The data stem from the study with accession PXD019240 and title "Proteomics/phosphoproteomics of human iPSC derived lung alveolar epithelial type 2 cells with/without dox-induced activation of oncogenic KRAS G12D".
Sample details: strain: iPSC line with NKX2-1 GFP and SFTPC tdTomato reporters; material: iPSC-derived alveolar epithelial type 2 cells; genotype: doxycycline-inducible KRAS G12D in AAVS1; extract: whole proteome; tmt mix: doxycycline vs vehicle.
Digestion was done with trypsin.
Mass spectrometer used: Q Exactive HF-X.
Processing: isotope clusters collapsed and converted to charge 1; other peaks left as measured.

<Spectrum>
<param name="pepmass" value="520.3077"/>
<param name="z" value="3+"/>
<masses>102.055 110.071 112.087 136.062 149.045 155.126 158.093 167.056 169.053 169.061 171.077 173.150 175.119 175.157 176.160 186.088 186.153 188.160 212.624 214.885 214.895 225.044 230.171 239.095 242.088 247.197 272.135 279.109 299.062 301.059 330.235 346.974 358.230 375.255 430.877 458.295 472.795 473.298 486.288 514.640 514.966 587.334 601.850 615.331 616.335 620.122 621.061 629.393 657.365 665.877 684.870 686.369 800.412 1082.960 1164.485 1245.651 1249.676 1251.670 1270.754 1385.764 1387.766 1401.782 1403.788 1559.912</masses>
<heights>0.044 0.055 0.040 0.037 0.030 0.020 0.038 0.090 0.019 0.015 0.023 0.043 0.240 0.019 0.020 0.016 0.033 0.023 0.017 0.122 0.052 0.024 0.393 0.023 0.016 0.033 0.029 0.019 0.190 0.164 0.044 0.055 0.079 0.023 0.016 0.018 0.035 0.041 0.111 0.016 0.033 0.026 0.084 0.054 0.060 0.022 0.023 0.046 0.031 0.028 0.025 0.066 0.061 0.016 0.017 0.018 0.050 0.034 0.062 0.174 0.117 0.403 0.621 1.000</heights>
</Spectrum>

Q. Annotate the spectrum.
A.
175.119  y1+ +R
472.795  y6++
358.230  b1+ +[+229.1629]-Q
486.288  b2+ +Q
615.331  b3+ +E
686.369  b4+ +A
800.412  b5+ +N
1270.754  b7+ +LK[+229.1629]
158.093  y1-NH3+
272.135  y2-NH3+
629.393  y3-NH3+
330.235  a1+
458.295  a2+
587.334  a3+
102.055  E immonium
112.087  R-NH3 immonium
230.171  whole tag
473.298  y6++ M+1

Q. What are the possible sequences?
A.
* [+229.1629]-QQEANLK[+229.1629]NR - very high